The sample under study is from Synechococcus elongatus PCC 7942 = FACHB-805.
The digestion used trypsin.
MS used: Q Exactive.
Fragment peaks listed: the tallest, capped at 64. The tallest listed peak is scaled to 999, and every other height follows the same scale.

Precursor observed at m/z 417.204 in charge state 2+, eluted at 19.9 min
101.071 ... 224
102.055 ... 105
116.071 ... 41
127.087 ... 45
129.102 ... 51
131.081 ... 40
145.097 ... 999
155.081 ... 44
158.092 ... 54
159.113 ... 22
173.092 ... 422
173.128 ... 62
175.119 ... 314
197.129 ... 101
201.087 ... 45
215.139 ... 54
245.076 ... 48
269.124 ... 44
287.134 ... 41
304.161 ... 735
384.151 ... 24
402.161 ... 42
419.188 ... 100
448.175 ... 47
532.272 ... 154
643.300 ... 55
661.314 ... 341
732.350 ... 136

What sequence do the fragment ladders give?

Precursor at m/z 417.204 and 2+, hence neutral mass 832.393 Da.

y series | from C-terminus | start H2O + H+ (19.018):
y1 175.119: +156.101 = R
y2 304.161: +129.042 = E
y3 419.188: +115.027 = D
y4 532.272: +113.084 = L/I
y5 661.314: +129.042 = E
y6 732.350: +71.036 = A
Intact peptide (MH+) less the final y ion: 101.05 = T

Record: peptide TAELDER, matched; mass 832.393 Da, calculated. The steps do not tell L from I, so the letters chosen there are not shown by the ladders.

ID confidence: almost certain
Ion assignments: immonium E at 102.055 | a2 at 145.097 | b2-H2O at 155.081 | y1-NH3 at 158.092 | b2 at 173.092 | y1 at 175.119 | AE internal at 201.087 | DE internal at 245.076 | y2-NH3 at 287.134 | y2 at 304.161 | y3-NH3 at 402.161 | y3 at 419.188 | y4 at 532.272 | y5-H2O at 643.300 | y5 at 661.314 | y6 at 732.350